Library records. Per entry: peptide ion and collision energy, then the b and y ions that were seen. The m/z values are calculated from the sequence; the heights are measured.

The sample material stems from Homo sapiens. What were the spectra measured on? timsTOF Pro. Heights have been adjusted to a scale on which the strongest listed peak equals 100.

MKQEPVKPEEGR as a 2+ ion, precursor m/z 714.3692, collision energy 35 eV
388.201	72	b3
517.244	100	b4
587.278	45	y5
614.297	36	b5
713.365	93	b6
715.373	78	y6
814.442	15	y7
841.460	90	b7
911.495	91	y8
1040.537	14	y9
1168.596	36	y10

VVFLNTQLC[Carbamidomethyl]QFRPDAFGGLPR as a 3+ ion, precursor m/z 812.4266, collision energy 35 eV
346.213	100	b3
459.297	54	b4
573.340	28	b5
616.830	57	y11++
646.367	43	y6
674.387	32	b6
680.860	99	y12++
717.404	50	y7
760.875	64	y13++
817.417	48	y14++
881.446	52	y15++
929.484	30	y9
931.970	59	y16++
988.992	85	y17++
1045.534	93	y18++
1075.560	45	b9
1119.068	71	y19++
1168.602	67	y20++
1360.712	22	y12

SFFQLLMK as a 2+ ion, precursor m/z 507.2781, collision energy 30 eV
235.108	34	b2
278.153	27	y2
382.176	12	b3
391.237	37	y3
504.321	53	y4
623.319	15	b5
632.380	58	y5
779.448	100	y6
926.517	21	y7

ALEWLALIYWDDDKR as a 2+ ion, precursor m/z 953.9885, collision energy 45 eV
303.214	100	y2
500.250	53	b4
533.268	18	y4
613.334	42	b5
648.295	23	y5
684.372	28	b6
797.456	31	b7
834.374	32	y6
910.540	47	b8
997.437	31	y7
1110.521	39	y8
1223.605	35	y9
1294.643	94	y10
1407.727	24	y11
1593.806	13	y12

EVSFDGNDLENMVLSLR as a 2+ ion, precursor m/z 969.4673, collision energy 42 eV
375.235	53	y3
463.219	47	b4
488.319	100	y4
587.388	35	y5
635.267	31	b6
718.428	5	y6
749.310	51	b7
832.471	26	y7
864.337	39	b8
961.514	38	y8
977.421	28	b9
1074.598	39	y9
1106.464	20	b10
1189.625	13	y10
1303.667	5	y11
1360.689	22	y12

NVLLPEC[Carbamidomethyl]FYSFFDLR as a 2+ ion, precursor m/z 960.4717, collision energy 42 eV
288.203	65	y2
327.203	81	b3
440.287	87	b4
826.413	77	b7
947.462	100	y7
973.481	45	b8
1094.531	89	y8
1480.657	28	y11

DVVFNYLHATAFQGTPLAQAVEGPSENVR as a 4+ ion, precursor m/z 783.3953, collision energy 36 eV
215.103	58	b2
314.171	86	b3
351.182	100	y6++
461.239	19	b4
517.273	69	y4
530.267	43	b9++
575.282	12	b5
604.305	6	y5
616.309	6	b11++
628.815	64	y12++
689.843	58	b12++
701.358	53	y6
733.884	57	y14++
753.872	80	b13++
758.379	71	y7
784.407	74	y15++
851.430	41	b7
881.433	40	b16++
887.422	73	y8
986.490	44	y9
988.489	43	b8
1057.527	29	y10
1059.526	36	b9
1073.042	47	b20++
1140.572	14	y22++
1160.573	46	b10
1185.586	43	y11
1197.114	73	y23++
1231.611	36	b11
1256.623	54	y12
1378.679	52	b12
1458.736	12	y27++
1466.760	36	y14

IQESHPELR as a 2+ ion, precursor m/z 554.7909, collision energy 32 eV
242.150	66	b2
288.203	70	y2
371.193	69	b3
514.298	26	y4
595.283	40	b5
651.357	39	y5
738.389	52	y6
821.379	25	b7
867.432	100	y7
995.490	86	y8

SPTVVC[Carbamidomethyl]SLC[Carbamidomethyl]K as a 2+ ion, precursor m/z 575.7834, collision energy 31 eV
307.143	100	y2
507.260	54	y4
667.290	65	y5
766.359	50	y6
865.427	29	y7
966.475	79	y8

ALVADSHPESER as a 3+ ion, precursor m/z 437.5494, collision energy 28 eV
377.678	65	y6++
391.194	44	y3
478.707	34	y8++
514.226	45	y9++
520.236	17	y4
617.289	100	y5
754.348	23	y6
841.380	36	y7
956.407	30	y8
1027.444	30	y9
1126.512	23	y10